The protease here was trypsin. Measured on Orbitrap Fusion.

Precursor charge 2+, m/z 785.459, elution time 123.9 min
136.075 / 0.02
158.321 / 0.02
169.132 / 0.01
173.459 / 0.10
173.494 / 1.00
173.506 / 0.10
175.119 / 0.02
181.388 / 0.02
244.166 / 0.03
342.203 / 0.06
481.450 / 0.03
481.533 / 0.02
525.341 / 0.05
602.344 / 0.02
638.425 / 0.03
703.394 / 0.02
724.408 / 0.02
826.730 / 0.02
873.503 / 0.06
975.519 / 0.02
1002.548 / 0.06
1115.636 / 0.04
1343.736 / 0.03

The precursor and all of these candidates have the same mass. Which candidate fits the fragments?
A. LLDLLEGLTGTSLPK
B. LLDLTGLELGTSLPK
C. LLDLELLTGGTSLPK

Answer: A (LLDLLEGLTGTSLPK). Series b and y, matched ions: 8 for A, 5 for B and 6 for C.

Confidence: 99%
Peaks accounted for: 244.166: y2, 342.203: b3, 602.344: y6, 703.394: y7, 873.503: y9, 1002.548: y10, 1115.636: y11, 1343.736: y13